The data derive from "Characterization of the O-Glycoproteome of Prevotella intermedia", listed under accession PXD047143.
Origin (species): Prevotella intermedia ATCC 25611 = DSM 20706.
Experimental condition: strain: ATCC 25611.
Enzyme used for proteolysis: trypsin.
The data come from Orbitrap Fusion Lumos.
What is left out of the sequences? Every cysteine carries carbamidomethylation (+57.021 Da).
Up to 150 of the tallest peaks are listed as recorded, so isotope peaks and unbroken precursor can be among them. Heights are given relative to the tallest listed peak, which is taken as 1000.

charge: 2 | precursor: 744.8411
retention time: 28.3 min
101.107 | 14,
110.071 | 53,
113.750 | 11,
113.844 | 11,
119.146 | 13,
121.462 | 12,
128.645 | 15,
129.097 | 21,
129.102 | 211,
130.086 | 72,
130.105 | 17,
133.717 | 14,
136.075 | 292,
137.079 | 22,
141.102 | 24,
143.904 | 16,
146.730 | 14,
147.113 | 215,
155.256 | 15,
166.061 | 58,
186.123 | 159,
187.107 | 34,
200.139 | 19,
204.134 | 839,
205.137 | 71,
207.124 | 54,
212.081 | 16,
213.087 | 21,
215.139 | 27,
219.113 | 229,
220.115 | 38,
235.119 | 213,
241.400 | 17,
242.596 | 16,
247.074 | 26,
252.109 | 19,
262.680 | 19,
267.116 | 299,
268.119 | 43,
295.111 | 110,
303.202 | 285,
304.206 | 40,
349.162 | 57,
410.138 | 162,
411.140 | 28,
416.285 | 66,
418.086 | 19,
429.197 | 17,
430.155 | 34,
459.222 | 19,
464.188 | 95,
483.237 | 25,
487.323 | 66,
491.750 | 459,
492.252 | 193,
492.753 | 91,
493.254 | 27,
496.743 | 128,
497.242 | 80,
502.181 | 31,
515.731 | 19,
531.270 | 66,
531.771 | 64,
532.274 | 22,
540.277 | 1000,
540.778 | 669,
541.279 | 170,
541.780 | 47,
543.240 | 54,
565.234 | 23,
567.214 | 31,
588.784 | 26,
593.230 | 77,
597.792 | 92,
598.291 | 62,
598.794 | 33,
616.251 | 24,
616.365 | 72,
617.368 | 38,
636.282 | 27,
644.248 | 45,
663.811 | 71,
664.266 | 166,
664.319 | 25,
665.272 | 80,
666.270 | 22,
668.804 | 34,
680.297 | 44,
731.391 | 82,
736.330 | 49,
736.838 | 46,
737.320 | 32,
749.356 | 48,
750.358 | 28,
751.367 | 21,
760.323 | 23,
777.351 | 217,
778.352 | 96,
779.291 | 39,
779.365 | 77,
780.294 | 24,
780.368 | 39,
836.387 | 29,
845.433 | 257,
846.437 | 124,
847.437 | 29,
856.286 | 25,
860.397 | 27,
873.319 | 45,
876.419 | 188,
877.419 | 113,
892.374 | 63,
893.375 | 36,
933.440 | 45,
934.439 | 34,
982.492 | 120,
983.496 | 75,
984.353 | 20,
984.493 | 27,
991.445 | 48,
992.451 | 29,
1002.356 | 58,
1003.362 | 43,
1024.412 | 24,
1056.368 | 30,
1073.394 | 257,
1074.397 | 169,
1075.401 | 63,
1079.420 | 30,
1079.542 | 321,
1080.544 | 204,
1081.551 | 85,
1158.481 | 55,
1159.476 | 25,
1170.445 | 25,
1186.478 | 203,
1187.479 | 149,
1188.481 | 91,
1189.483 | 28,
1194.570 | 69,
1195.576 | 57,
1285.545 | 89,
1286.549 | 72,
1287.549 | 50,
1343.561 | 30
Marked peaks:
  147.11 y1 +K
  204.13 y2 +G
  303.20 y3 +V
  416.29 y4 +L
  487.32 y5 +A
  616.37 y6 +E
  731.39 y7 +D
  845.43 y8 +N
  982.49 y9 +H
  491.75 y9^2
  1079.54 y10 +P
  540.28 y10^2
  1194.57 y11 +D
  597.79 y11^2
  295.11 b2 +YM
  410.14 b3 +D
  644.25 b5 +PH
  873.32 b7 +ND
  1002.36 b8 +E
  1073.39 b9 +A
  1186.48 b10 +L
  1285.55 b11 +V
  129.10 y1-H2O
  130.09 y1-NH3
  186.12 y2-H2O
  187.11 y2-NH3
  483.24 y9-NH3^2
  531.27 y10-H2O^2
  588.78 y11-H2O^2
  856.29 b7-NH3
  984.35 b8-H2O
  1056.37 b9-NH3
  267.12 a2
  616.25 a5
  1158.48 a10
  736.33 precursor-NH3^2
  207.12 internal PH-CO
  213.09 internal DP
  235.12 internal PH
  247.07 internal MD
  252.11 internal HN
  349.16 internal PHN
  429.20 internal DEAL
  430.16 internal NDEA
  464.19 internal DPHN
  593.23 internal PHNDE
  664.27 internal PHNDEA
  101.11 imm(K)
  110.07 imm(H)
  136.08 imm(Y)
  130.11 y1-H2O iso1
  137.08 imm(Y) iso1
  205.14 y2 iso1
  268.12 a2 iso1
  304.21 y3 iso1
  411.14 b3 iso1
  492.25 y9^2 iso1
  492.75 y9^2 iso2
  493.25 y9^2 iso3
  531.77 y10-H2O^2 iso1
  532.27 y10-H2O^2 iso2
  540.78 y10^2 iso1
  541.28 y10^2 iso2
  541.78 y10^2 iso3
  598.29 y11^2 iso1
  598.79 y11^2 iso2
  617.37 y6 iso1
  665.27 internal PHNDEA iso1
  666.27 internal PHNDEA iso2
  736.84 precursor-NH3^2 iso1
  846.44 y8 iso1
  847.44 y8 iso2
  983.50 y9 iso1
  984.49 y9 iso2
  1003.36 b8 iso1
  1074.40 b9 iso1
  1075.40 b9 iso2
  1080.54 y10 iso1
  1081.55 y10 iso2
  1159.48 a10 iso1
  1187.48 b10 iso1
  1188.48 b10 iso2
  1189.48 b10 iso3
  1195.58 y11 iso1
  1286.55 b11 iso1
  1287.55 b11 iso2
Assignment: YMDPHNDEALVGK (near certain)
Mods: none
Molecular formula: C64H97N17O22S
Monoisotopic mass: 1487.6715 Da
Share of listed intensity explained: 80%
Protein match: Leucine--tRNA ligase (leuS, A0A2M8MBA4)
Position in protein: 582-594
Observed mass: 1487.668 Da
Order taken from the database: Y1-M2